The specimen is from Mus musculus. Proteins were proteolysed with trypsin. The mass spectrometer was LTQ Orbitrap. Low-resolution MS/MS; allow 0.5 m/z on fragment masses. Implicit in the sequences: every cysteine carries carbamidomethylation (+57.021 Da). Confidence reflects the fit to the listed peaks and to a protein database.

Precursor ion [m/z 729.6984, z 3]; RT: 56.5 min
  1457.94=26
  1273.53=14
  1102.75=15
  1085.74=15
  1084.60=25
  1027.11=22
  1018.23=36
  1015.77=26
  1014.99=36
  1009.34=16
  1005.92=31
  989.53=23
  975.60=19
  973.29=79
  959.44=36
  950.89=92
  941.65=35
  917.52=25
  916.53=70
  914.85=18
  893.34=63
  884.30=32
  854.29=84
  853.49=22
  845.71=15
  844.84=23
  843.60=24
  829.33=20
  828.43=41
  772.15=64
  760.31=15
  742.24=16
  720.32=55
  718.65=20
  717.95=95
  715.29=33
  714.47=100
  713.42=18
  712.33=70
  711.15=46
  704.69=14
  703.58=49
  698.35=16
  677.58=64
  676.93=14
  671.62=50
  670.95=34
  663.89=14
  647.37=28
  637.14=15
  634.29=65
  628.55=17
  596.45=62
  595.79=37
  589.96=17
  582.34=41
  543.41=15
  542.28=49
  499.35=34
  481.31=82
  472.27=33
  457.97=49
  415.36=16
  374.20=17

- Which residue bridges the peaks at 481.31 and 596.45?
  Between the peaks lies a gap of 115.14, matching aspartate (D), for which the residue mass is 115.03.

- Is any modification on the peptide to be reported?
  Yes, it has a heavy SILAC label on K8, a heavy SILAC label on K14 and a heavy SILAC label on K19.

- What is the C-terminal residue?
  That is lysine (K).

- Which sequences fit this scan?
  GTEDELDK(+6.02)YSEALK(+6.02)DAQEK(+6.02) (prob. 0.99)

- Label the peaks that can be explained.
  457.97 → y(8)²⁺
481.31 → y(4)
595.79 → y(15)³⁺
596.45 → y(5)
634.29 → y(16)³⁺
637.14 → b(11)²⁺
647.37 → y(11)²⁺
663.89 → b(12)-H2O²⁺
714.47 → y(12)²⁺
742.24 → b(7)-H2O
760.31 → b(7)
772.15 → y(13)²⁺
828.43 → y(14)²⁺
843.60 → y(7)
854.29 → b(15)²⁺
893.34 → y(15)²⁺
950.89 → y(16)²⁺
1014.99 → y(17)²⁺
1018.23 → b(18)²⁺
1273.53 → b(11)